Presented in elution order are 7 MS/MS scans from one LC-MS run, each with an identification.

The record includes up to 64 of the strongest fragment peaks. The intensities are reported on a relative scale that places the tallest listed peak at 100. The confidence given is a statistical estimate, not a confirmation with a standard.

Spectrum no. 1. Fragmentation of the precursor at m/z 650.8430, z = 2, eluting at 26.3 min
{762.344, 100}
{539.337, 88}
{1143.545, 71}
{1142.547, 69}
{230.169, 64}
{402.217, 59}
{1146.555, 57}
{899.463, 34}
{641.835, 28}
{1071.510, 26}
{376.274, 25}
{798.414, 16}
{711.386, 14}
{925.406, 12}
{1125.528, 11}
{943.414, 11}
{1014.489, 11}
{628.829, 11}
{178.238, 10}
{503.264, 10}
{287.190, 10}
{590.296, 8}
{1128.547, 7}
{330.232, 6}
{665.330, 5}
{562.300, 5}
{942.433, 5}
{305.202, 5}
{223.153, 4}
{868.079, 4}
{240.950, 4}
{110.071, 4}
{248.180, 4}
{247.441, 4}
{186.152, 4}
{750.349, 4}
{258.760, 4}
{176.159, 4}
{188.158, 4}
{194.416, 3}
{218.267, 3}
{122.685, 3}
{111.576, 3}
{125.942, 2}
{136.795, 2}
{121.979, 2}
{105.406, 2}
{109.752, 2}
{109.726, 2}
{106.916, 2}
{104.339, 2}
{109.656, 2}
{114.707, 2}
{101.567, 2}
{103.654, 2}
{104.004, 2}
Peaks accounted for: 230.169 is cleaved tag; 287.190 is b1; 376.274 is y1; 402.217 is b2; 503.264 is b3; 539.337 is y2; 562.300 is a4; 590.296 is b4; 641.835 is precursor-18^2+; 711.386 is y4; 762.344 is b6; 798.414 is y5; 899.463 is y6; 925.406 is b7; 1014.489 is y7
Peptide call: [TMT6plex]-GDTSGDYK[TMT6plex] (confidence 0.99)

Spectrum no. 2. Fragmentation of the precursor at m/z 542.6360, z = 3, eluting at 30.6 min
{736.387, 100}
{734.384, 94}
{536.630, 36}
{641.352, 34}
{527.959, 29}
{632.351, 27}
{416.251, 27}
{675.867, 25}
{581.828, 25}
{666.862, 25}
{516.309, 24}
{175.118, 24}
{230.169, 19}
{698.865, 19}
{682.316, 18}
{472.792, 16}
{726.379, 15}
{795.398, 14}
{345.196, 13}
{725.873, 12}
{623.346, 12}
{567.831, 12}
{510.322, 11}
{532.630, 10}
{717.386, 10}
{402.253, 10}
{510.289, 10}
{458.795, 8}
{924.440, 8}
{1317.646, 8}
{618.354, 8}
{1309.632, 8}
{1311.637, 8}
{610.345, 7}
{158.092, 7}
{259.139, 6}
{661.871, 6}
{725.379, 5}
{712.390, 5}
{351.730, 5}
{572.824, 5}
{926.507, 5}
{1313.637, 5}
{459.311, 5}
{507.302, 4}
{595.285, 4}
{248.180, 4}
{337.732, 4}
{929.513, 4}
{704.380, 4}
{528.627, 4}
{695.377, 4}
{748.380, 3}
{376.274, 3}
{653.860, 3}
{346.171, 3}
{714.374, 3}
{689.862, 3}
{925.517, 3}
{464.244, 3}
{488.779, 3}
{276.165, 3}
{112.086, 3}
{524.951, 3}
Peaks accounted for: 112.086 is immonium R-17; 158.092 is y1-17; 175.118 is y1; 230.169 is cleaved tag; 259.139 is y2-17; 276.165 is y2; 345.196 is b1; 346.171 is y3-17; 351.730 is b2^2+; 416.251 is b3^2+; 464.244 is y4; 472.792 is b4^2+; 507.302 is b5-18^2+; 516.309 is b5^2+; 536.630 is precursor-18^3+; 572.824 is b6-18^2+; 581.828 is b6^2+; 595.285 is y5; 623.346 is b7-18^2+; 632.351 is b7^2+; 641.352 is y9^2+; 666.862 is b8-18^2+; 675.867 is b8^2+; 682.316 is y6; 717.386 is b9-18^2+; 795.398 is y7; 924.440 is y8
Peptide call: [TMT6plex]-DK[TMT6plex]EISMTSTR (confidence 0.99)
Organism: Felis catus

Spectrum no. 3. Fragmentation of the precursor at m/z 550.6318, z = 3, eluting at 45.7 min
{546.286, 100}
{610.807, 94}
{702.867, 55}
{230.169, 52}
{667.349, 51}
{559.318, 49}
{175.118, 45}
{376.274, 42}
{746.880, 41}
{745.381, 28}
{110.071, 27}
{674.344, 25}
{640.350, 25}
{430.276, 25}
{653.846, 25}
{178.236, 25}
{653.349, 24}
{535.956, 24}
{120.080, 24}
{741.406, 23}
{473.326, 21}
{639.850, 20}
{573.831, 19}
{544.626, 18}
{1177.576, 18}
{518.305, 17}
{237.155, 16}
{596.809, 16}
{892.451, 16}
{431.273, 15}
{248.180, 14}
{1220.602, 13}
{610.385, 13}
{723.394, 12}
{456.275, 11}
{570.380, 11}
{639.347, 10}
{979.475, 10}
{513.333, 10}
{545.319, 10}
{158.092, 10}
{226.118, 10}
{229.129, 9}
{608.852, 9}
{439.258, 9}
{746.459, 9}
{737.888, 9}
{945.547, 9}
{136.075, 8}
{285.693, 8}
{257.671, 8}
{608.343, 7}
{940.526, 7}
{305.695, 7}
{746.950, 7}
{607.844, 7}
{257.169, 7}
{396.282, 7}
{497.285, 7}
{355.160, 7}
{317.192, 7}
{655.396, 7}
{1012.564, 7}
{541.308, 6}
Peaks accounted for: 120.080 is immonium F; 158.092 is y1-17; 175.118 is y1; 229.129 is y2-17; 230.169 is cleaved tag; 237.155 is b2^2+; 317.192 is y3; 430.276 is y4; 456.275 is b2-17; 541.308 is y5-18; 544.626 is precursor-18^3+; 546.286 is b8^2+; 559.318 is y5; 610.807 is b9^2+; 667.349 is b10^2+; 674.344 is y6; 702.867 is b11^2+; 741.406 is b5-17; 745.381 is y7; 892.451 is y8; 979.475 is y9; 1177.576 is y11; 1220.602 is b9
Peptide call: [TMT6plex]-SRPTSFADELAAR (confidence 0.99)
Organism: Felis catus

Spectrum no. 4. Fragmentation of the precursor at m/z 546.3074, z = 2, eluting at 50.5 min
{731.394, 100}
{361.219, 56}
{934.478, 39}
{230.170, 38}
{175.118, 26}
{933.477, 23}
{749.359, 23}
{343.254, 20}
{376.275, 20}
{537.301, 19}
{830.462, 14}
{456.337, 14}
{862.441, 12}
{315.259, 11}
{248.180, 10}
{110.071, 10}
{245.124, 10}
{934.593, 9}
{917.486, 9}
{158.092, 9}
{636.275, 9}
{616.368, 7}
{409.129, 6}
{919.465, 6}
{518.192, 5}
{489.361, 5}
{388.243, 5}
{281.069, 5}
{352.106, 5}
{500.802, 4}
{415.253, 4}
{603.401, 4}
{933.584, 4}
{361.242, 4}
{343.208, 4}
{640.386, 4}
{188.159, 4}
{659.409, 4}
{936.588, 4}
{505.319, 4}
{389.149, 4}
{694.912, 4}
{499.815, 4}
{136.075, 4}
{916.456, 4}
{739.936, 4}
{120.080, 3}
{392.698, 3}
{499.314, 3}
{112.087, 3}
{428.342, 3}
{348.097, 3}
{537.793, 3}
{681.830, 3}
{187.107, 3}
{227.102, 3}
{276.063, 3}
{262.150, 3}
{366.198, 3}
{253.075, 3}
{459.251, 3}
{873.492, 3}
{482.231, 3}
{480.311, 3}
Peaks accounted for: 112.087 is immonium R-17; 158.092 is y1-17; 175.118 is y1; 187.107 is internal VS; 230.170 is cleaved tag; 245.124 is y2-17; 262.150 is y2; 276.063 is internal C[Carbamidomethyl]D; 315.259 is a1; 343.208 is y3-18; 343.254 is b1; 361.219 is y3; 389.149 is internal IC[Carbamidomethyl]D; 428.342 is a2; 456.337 is b2; 537.301 is precursor-18^2+; 537.793 is precursor-17^2+; 616.368 is b3; 636.275 is y5; 731.394 is b4; 749.359 is y6; 830.462 is b5; 917.486 is b6
Peptide call: [TMT6plex]-LIC[Carbamidomethyl]DVSR (confidence 0.99)
Organism: Felis catus

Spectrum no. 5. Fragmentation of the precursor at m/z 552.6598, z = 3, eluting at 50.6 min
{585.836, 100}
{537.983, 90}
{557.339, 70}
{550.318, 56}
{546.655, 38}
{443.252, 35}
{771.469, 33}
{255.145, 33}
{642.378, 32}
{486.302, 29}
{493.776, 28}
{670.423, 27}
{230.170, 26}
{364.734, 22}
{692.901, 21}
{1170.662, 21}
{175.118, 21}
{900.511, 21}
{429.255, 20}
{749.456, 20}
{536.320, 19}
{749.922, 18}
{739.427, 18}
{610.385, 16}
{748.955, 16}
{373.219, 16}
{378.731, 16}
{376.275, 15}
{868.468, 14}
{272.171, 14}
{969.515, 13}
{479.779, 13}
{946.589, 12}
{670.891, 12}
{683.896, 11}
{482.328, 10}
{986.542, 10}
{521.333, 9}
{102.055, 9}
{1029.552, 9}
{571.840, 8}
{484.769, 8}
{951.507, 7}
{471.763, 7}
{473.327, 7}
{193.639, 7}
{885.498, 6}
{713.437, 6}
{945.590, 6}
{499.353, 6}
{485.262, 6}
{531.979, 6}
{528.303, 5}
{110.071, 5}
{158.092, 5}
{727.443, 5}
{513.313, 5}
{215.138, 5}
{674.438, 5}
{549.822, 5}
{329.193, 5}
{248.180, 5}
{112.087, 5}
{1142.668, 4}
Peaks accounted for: 102.055 is immonium E; 112.087 is immonium R-17; 158.092 is y1-17; 175.118 is y1; 193.639 is b1^2+; 215.138 is internal TL; 230.170 is cleaved tag; 255.145 is y2-17; 272.171 is y2; 373.219 is y3; 378.731 is b4^2+; 443.252 is b5^2+; 482.328 is b2-17; 484.769 is b6-18^2+; 485.262 is b6-17^2+; 486.302 is y4; 493.776 is b6^2+; 499.353 is b2; 546.655 is precursor-18^3+; 550.318 is b7^2+; 557.339 is y5; 585.836 is b8^2+; 610.385 is b3-17; 642.378 is b9^2+; 670.423 is y6; 683.896 is b10-18^2+; 692.901 is b10^2+; 739.427 is b4-17; 771.469 is y7; 868.468 is b5-17; 885.498 is b5; 900.511 is y8; 969.515 is b6-17; 986.542 is b6; 1029.552 is y9; 1142.668 is a8; 1170.662 is b8
Peptide call: [TMT6plex]-RLQEETLAITPR (confidence 0.99)
Organism: Felis catus

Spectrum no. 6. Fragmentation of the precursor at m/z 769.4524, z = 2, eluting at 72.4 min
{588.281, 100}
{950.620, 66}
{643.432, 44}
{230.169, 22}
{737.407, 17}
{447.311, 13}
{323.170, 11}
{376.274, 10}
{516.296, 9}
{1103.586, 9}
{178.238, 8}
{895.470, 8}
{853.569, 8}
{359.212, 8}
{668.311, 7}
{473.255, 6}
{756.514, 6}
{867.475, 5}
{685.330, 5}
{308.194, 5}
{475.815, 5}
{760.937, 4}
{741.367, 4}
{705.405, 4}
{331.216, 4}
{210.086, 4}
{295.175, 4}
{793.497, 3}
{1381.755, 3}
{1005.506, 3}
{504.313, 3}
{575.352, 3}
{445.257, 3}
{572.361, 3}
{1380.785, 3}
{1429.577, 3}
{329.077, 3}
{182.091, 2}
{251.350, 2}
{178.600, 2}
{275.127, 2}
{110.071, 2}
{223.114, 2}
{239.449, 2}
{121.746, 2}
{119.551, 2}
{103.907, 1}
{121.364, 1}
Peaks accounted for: 230.169 is cleaved tag; 308.194 is internal PPI; 331.216 is a1; 359.212 is b1; 376.274 is y1; 445.257 is a2; 447.311 is y2; 473.255 is b2; 475.815 is y7^2+; 504.313 is internal PPIPV; 575.352 is internal PPIPVA; 588.281 is b3; 643.432 is y4; 668.311 is b4-17; 685.330 is b4; 756.514 is y5; 760.937 is precursor-17^2+; 853.569 is y6; 867.475 is a6; 895.470 is b6; 950.620 is y7
Peptide call: [TMT6plex]-ENDPPIPVAK[TMT6plex] (confidence 0.99)
Organism: Felis catus

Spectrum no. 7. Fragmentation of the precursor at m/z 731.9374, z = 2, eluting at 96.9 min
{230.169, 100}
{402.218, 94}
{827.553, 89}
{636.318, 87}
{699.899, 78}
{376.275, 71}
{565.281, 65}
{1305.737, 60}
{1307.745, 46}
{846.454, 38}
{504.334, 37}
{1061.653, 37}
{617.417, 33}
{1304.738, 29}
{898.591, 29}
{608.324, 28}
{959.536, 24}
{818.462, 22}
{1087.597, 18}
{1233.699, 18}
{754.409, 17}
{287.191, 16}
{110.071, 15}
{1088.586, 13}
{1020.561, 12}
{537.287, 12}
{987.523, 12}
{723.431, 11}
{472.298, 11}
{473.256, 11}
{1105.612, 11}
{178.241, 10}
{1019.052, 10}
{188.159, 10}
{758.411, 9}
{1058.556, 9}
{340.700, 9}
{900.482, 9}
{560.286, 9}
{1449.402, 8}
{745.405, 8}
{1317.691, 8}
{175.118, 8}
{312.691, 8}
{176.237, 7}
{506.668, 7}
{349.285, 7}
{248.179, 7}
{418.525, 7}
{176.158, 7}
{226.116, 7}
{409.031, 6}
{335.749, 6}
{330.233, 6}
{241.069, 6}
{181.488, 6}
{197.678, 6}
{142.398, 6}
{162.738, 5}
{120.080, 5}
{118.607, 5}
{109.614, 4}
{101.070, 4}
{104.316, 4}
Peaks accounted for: 101.070 is immonium Q; 230.169 is cleaved tag; 287.191 is b1; 376.275 is y1; 402.218 is b2; 504.334 is y2; 537.287 is a3; 565.281 is b3; 608.324 is a4; 617.417 is y3; 636.318 is b4; 818.462 is a6; 827.553 is y5; 846.454 is b6; 898.591 is y6; 959.536 is b7; 1061.653 is y7; 1087.597 is b8
Peptide call: [TMT6plex]-GDYAPILQK[TMT6plex] (confidence 0.99)
Organism: Felis catus

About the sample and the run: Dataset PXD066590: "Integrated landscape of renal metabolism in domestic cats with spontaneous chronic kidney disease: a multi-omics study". Taxon: Felis catus. Experimental condition: material: kidney cortex. Digestion was done with trypsin. Note that the instrument was Orbitrap Fusion Lumos.